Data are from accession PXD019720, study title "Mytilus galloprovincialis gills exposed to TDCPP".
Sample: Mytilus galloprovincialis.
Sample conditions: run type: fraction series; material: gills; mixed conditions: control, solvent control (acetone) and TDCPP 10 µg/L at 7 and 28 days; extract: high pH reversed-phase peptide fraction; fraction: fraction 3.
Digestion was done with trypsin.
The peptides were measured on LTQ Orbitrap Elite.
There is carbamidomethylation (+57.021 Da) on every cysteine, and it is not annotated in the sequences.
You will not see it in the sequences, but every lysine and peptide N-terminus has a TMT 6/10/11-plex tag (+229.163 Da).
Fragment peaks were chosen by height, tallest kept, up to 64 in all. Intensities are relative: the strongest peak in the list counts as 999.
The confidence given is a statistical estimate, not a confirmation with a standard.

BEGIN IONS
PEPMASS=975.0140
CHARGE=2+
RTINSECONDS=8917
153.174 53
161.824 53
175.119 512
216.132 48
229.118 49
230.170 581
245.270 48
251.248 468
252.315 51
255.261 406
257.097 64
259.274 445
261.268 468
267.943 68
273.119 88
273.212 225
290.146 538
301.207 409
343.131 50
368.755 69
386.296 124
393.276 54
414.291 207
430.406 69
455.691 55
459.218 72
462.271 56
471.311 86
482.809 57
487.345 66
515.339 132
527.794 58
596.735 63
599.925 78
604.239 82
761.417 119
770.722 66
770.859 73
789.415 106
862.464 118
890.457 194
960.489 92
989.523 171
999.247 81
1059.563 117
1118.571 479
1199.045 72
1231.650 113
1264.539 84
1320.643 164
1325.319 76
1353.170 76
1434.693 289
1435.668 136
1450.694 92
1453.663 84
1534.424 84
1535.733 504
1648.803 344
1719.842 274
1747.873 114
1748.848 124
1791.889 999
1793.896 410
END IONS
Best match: ALTNCTVEIVTLDDR
How sure: confident
Mods: only the fixed ones | Molecular formula: C79[13C]4H142N21[15N]O29S | Calculated monoisotopic mass: 1948.0138 Da | Precursor error: -0.2 ppm | From protein: DnaJ homolog subfamily B member 13 (MGAL_10B056970, A0A8B6DBX9) | Position in protein: 242-256 | Protein's organism: Mytilus galloprovincialis
Identified fragments: 175.119 = y1, 290.146 = y2, 960.489 = y8, 1059.563 = y9, 1320.643 = y11, 1434.693 = y12, 1535.733 = y13, 1648.803 = y14, 301.207 = b1, 414.291 = b2, 515.339 = b3, 789.415 = b5, 890.457 = b6, 989.523 = b7, 1118.571 = b8, 1231.650 = b9, 273.119 = y2-NH3, 273.212 = a1, 386.296 = a2, 487.345 = a3, 761.417 = a5, 862.464 = a6, 229.118 = int. VE, 230.170 = tag ion